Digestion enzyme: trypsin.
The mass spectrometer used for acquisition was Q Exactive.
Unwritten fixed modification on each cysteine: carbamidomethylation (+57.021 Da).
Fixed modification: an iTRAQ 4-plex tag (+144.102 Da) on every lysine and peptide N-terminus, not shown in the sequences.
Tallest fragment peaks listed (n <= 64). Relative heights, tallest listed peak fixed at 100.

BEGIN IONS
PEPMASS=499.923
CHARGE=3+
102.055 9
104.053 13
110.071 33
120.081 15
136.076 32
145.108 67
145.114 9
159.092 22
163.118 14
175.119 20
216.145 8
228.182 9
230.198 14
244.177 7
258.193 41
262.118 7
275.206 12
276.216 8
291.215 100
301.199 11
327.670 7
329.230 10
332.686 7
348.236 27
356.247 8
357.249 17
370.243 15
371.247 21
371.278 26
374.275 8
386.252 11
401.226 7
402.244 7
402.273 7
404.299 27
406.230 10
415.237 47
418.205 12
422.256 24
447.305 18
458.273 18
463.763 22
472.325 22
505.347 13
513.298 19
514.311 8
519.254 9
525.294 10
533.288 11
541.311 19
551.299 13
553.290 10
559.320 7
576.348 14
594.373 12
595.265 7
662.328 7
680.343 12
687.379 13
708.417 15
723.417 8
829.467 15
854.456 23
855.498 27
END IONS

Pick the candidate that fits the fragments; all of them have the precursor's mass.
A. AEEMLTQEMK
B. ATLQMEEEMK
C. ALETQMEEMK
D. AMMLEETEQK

C fits best.

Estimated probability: 0.99
Annotated peaks: 102.055 -> immonium E; 104.053 -> immonium M; 145.108 -> cleaved tag; 216.145 -> b1; 291.215 -> y1; 329.230 -> b2; 422.256 -> y2; 458.273 -> b3; 533.288 -> y3-H2O; 541.311 -> b4-H2O; 551.299 -> y3; 559.320 -> b4; 662.328 -> y4-H2O; 680.343 -> y4; 687.379 -> b5